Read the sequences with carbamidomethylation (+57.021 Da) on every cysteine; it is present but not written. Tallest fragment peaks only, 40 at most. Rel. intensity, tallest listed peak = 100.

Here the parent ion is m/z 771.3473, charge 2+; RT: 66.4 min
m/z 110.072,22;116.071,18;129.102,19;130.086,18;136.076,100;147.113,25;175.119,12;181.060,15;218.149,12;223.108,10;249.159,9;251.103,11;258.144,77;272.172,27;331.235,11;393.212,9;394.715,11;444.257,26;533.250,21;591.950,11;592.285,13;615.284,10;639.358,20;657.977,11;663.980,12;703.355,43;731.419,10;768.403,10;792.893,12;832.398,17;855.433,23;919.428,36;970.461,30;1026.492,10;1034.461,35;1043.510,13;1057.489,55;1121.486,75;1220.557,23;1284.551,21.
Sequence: SGLYSDSEGLNM[+15.9949]PR (confidence 0.99)
Modified residues: oxidation on M12
Cleavages seen: 9 of 13
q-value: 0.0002
Precursor neutral mass: 1540.680 Da
Peaks accounted for:
m/z 110.072,22 (n/a);116.071,18 (n/a);129.102,19 (n/a);130.086,18 (n/a);136.076,100 (Imm-Y);147.113,25 (n/a);175.119,12 (y(1));181.060,15 (n/a);218.149,12 (n/a);223.108,10 (internal-YS-CO);249.159,9 (n/a);251.103,11 (internal-YS);258.144,77 (b(3));272.172,27 (y(2));331.235,11 (n/a);393.212,9 (n/a);394.715,11 (n/a);444.257,26 (n/a);533.250,21 (y(4));591.950,11 (n/a);592.285,13 (n/a);615.284,10 (n/a);639.358,20 (y(6)-CH4SO);657.977,11 (n/a);663.980,12 (n/a);703.355,43 (y(6));731.419,10 (n/a);768.403,10 (y(7)-CH4SO);792.893,12 (n/a);832.398,17 (y(7));855.433,23 (y(8)-CH4SO);919.428,36 (y(8));970.461,30 (y(9)-CH4SO);1026.492,10 (n/a);1034.461,35 (y(9));1043.510,13 (n/a);1057.489,55 (y(10)-CH4SO);1121.486,75 (y(10));1220.557,23 (y(11)-CH4SO);1284.551,21 (y(11)).

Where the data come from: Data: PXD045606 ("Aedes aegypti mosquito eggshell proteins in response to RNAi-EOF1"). The sample was prepared from Aedes aegypti aegypti. Conditions of this sample: material: eggshell from mature ovarian follicles; extract: 6 M guanidine hydrochloride extraction, gel band; time: 4 days after blood meal. Proteins were digested with trypsin. Spectrometer: Q Exactive Plus.